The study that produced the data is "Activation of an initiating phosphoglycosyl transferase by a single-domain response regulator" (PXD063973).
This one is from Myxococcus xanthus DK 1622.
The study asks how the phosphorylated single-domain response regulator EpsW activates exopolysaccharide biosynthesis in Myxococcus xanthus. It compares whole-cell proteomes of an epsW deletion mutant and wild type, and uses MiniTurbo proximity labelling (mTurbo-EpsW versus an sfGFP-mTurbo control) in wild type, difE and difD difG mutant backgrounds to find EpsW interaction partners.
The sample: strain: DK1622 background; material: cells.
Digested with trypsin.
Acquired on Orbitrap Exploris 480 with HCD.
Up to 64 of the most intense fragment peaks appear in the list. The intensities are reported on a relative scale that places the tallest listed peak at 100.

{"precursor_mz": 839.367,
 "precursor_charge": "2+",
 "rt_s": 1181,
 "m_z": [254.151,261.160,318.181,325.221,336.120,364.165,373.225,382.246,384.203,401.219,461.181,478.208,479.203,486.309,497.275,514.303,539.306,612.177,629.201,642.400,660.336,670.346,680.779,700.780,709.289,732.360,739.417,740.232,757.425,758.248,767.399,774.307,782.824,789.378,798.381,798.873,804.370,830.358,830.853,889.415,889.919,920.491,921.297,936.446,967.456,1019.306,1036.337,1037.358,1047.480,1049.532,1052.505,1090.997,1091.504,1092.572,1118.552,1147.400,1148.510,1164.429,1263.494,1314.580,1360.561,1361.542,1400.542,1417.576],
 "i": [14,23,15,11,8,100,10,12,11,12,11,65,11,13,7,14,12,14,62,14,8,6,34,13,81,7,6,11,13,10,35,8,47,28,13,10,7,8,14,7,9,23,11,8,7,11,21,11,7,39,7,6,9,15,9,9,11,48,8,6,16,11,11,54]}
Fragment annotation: y3 364.17; y4 478.21; y5 629.20; y6 758.25; y8 1036.34; y9 1164.43; y10 1263.49; y11 1360.56; y11^2 680.78; y12 1417.58; y12^2 709.29; y13^2 782.82; b2 261.16; b3 318.18; b5 514.30; b6 642.40; b7 757.43; b8 920.49; b9 1049.53; b11 1314.58; y4-NH3 461.18; y5-NH3 612.18; y6-H2O 740.23; y8-NH3 1019.31; y9-NH3 1147.40; y12-NH3 1400.54; y12-NH3^2 700.78; y13-NH3^2 774.31; b7-H2O 739.42; a5 486.31; p-H2O^2 830.36; p-NH3^2 830.85; internal GPV 254.15; internal PVK 325.22; internal GPVK 382.25; internal FGPV 401.22; internal PVKDYE 732.36
Top candidate: IFGPVKDYEC(triox)NC(cam)GK
Certainty: fairly confident
Chemical formula: C71H108N18O25S2
Explained intensity: 75%
Taxon: Myxococcus xanthus
Neutral mass: 1676.719 Da
Residues the ladder does not order: C12-K14